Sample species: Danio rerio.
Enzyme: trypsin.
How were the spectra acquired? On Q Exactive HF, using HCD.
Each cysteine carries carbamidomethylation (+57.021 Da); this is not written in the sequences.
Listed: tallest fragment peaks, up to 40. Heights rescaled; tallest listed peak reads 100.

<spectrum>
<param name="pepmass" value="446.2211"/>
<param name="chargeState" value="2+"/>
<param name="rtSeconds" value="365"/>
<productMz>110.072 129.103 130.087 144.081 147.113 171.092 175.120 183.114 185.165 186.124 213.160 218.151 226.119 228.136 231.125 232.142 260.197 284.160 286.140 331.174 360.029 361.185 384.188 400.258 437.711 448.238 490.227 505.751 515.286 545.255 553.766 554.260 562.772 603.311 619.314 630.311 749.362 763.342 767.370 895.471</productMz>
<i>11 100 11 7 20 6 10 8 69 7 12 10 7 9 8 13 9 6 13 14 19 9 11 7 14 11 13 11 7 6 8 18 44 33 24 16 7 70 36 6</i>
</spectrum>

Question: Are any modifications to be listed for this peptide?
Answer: Nope.

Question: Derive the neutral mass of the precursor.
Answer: 890.428 Da. Working: subtract the proton mass 1.00728 from the m/z, then multiply by 2.

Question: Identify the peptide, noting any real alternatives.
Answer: KCLEEGR
Confidence: confident

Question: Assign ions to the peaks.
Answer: 175.120 -> y1; 232.142 -> y2; 361.185 -> y3; 437.711 -> p-NH3^2+; 490.227 -> y4; 603.311 -> y5; 763.342 -> y6

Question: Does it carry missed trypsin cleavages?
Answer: The peptide has 1, after K1.

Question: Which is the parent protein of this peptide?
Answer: NADH dehydrogenase [ubiquinone] 1 alpha subcomplex subunit 8 (ndufa8, Q6PC22), residues 55 to 61.

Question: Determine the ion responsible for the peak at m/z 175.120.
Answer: The annotation at m/z 175.120 is y1, which stands for the last residue (R), charge 1+.